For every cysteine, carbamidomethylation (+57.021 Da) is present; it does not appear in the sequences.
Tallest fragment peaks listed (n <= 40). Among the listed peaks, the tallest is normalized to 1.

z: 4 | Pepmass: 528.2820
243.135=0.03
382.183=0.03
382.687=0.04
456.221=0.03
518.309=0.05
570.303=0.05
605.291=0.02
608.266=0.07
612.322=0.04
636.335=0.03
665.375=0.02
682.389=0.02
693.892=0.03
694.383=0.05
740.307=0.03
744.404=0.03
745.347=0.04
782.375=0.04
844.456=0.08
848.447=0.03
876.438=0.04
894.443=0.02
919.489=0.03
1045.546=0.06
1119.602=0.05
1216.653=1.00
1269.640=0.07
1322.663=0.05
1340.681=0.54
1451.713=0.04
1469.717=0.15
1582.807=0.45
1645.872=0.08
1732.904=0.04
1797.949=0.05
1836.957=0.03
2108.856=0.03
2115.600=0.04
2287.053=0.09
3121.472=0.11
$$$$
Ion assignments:
- b6-H2O+, 605.29
- y11++, 665.38
- y12++, 693.89
- y13++, 744.40
- y7+, 848.45
- b9-H2O+, 876.44
- b9+, 894.44
- y8+, 919.49
- y9+, 1119.60
- y10+, 1216.65
- y15+, 1645.87
- y16+, 1732.90
First choice: IYTSGTTGLPK[Lactyl]AATINHHR
P(correct): 90%
Chemical formula: C92H148N28O29
Theoretical neutral mass: 2109.0967 Da
Error: +1.0 ppm
Cleavages seen: 9 of 18
Precursor neutral mass: 2109.099 Da

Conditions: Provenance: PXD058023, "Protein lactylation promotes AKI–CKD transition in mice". Derived from Mus musculus. Sample details: material: kidney. Digest: trypsin. Which instrument? timsTOF Pro. Note that fragments of known charge are reported as if singly charged.